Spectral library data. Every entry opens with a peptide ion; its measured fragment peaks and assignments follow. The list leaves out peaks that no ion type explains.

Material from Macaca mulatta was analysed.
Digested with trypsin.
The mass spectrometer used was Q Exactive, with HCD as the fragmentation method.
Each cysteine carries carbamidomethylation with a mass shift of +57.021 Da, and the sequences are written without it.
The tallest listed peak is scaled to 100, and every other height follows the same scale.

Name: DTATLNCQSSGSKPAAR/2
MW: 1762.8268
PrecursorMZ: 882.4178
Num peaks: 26
175.1194 23 y1
199.0717 8 b2-H2O
217.0820 6 b2
246.1547 8 y2
270.1086 20 b3-H2O
288.1196 4 b3
371.1558 30 b4-H2O
389.1669 27 b4
414.2456 100 y4
484.2414 19 b5-H2O
623.2881 5 y12-NH3²⁺
631.8026 16 y12²⁺
686.3937 8 y7
688.3424 21 y13²⁺
738.8658 29 y14²⁺
773.4337 14 y8
774.3907 7 y15²⁺
776.3262 5 b7
824.9100 15 y16²⁺
860.4578 26 y9
873.4180 17 parent-H2O²⁺
873.9091 37 parent-NH3²⁺
904.3846 5 b8
988.5151 19 y10
1148.5424 27 y11
1262.5792 31 y12
Probability: 99%

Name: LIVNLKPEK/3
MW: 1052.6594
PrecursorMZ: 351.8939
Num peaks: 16
102.0550 5 E immonium
129.1024 87 y1-H2O
130.0863 40 y1-NH3
147.1129 55 y1
199.1803 100 a2
227.1752 7 b2
327.2043 24 int. IVN
355.1958 14 y3-H2O
364.7177 27 y6²⁺
373.2078 85 y3
414.2518 41 y7²⁺
501.3067 25 y4
614.3875 25 y5
711.4016 6 y6-NH3
728.4317 58 y6
827.4994 15 y7
Probability: 99%